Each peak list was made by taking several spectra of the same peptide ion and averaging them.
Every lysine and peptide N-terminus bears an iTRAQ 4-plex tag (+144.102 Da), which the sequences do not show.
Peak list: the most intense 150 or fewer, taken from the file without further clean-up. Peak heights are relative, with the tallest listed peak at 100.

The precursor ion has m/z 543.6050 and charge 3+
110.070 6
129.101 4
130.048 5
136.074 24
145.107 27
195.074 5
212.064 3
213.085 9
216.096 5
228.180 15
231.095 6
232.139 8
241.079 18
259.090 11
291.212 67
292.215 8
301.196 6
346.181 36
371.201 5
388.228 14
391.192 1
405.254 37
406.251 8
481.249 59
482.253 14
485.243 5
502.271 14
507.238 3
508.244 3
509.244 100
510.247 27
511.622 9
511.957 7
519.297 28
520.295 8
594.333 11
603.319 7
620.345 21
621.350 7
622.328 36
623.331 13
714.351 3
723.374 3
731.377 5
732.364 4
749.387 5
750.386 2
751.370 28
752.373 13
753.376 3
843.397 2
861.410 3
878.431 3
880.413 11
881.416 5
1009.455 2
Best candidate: SNYLEEETNNK - 0.99
Elemental formula: C63[13C]6H109N17[15N]2O26
Intensity explained: 90%
Cleavages seen: 10 of 10
Fragment matches: 291.212: y1, 405.254: y2, 519.297: y3, 620.345: y4, 749.387: y5, 878.431: y6, 232.139: b1, 346.181: b2, 509.244: b3, 622.328: b4, 751.370: b5, 880.413: b6, 1009.455: b7, 388.228: y2-NH3, 502.271: y3-NH3, 603.319: y4-NH3, 731.377: y5-H2O, 732.364: y5-NH3, 861.410: y6-NH3, 481.249: a3, 594.333: a4, 723.374: a5, 213.085: internal ET-H2O, 216.096: internal TN, 231.095: internal ET, 241.079: internal EE-H2O, 259.090: internal EE, 391.192: internal NYL, 136.074: immonium Y, 145.107: whole tag, 292.215: y1 isotope, 406.251: y2 isotope, 482.253: a3 isotope, 510.247: b3 isotope, 520.295: y3 isotope, 621.350: y4 isotope, 623.331: b4 isotope, 750.386: y5 isotope, 752.373: b5 isotope, 753.376: b5 2nd isotope, 881.416: b6 isotope

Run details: Derived from Plasmodium falciparum. Method used for fragmentation: HCD.